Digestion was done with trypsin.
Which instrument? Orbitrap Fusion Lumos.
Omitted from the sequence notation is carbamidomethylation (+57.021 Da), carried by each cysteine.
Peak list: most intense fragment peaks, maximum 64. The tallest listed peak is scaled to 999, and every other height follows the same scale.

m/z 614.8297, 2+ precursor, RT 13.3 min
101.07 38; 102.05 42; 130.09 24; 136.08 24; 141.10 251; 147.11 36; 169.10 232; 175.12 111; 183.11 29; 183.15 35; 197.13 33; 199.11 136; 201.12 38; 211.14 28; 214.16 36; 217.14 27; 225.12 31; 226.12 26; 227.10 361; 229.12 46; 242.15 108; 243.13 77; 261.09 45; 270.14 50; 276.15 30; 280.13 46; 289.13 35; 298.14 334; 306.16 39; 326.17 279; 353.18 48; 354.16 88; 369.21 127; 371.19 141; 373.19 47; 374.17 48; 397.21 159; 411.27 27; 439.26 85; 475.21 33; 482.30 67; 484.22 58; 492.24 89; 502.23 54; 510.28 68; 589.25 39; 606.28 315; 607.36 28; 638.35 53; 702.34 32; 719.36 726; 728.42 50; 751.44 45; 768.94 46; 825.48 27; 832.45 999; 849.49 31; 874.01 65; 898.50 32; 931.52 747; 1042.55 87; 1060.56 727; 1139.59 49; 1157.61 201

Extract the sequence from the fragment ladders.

The precursor appears at m/z 614.8297 with charge 2+; its neutral mass is 1227.645 Da.

The y ions, taken from the C-terminus, build up from water plus a proton (19.018):
y1 175.12: +156.10 = R
y2 306.16: +131.04 = M
y3 492.24: +186.08 = W
y4 606.28: +114.04 = N
y5 719.36: +113.08 = L/I
y6 832.45: +113.09 = L/I
y7 931.52: +99.07 = V
y8 1060.56: +129.04 = E
y9 1157.61: +97.05 = P
The last y ion falls 71.04 short of MH+, which corresponds to A

b ladder as read from the N-terminus, with a proton (1.007) as the base:
b2 169.10: +168.09 = a gap that fits A + P (order open)
b3 298.14: +129.04 = E
b4 397.21: +99.07 = V

Calculated mass 1227.643 Da; matched peptide APEVILNWMR. Telling L from I takes more than these masses.

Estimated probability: 0.99
Identified fragments: 175.12 (y1); 306.16 (y2); 492.24 (y3); 606.28 (y4); 719.36 (y5); 832.45 (y6); 931.52 (y7); 1060.56 (y8); 1157.61 (y9); 169.10 (b2); 298.14 (b3); 397.21 (b4); 289.13 (y2-NH3); 475.21 (y3-NH3); 589.25 (y4-NH3); 702.34 (y5-NH3); 1042.55 (y8-H2O); 1139.59 (y9-H2O); 280.13 (b3-H2O); 141.10 (a2); 270.14 (a3); 369.21 (a4); 199.11 (internal-PE-CO); 201.12 (internal-EV-CO); 227.10 (internal-PE); 229.12 (internal-EV); 326.17 (internal-PEV); 439.26 (internal-PEVI); 102.05 (imm(E))